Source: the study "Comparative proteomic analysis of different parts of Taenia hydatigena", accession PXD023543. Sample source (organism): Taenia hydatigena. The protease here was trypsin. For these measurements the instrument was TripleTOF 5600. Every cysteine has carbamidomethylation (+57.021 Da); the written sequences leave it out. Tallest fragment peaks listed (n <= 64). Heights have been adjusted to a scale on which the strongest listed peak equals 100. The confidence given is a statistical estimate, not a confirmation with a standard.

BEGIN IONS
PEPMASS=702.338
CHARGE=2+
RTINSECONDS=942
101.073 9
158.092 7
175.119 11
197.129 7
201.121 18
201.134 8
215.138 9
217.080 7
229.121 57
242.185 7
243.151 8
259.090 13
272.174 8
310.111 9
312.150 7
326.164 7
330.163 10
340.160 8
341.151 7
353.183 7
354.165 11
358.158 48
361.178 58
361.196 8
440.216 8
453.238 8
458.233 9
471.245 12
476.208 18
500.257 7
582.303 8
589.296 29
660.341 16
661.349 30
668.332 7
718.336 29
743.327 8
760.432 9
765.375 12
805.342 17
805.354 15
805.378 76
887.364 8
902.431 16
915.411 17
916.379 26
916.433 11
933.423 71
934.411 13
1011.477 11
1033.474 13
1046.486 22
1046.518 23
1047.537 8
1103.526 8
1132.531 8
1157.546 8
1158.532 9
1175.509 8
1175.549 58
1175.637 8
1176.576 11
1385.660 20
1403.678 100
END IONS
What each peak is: y(1)-NH3 158.09 | y(1) 175.12 | a(2) 201.12 | int(SE) 217.08 | b(2) 229.12 | int(EE) 259.09 | a(3) 330.16 | b(3) 358.16 | y(3) 361.18 | b(4)-H2O 453.24 | b(4) 471.25 | y(4) 476.21 | y(5) 589.30 | b(6)-H2O 668.33 | y(6) 718.34 | y(7) 805.38 | y(8)-H2O 915.41 | y(8) 933.42 | y(9) 1046.52 | y(10)-H2O 1157.55 | y(10)-NH3 1158.53 | y(10) 1175.55
Sequence: VEELQSELDGER
ID confidence: fairly high
Explained intensity: 52%
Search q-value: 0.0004
From protein: Uncharacterized protein (TcWFU_001511, A0ABR4QL58)
Position in protein: 1108-1119
Order not fixed by the main ion series: V1-E2, G10-E11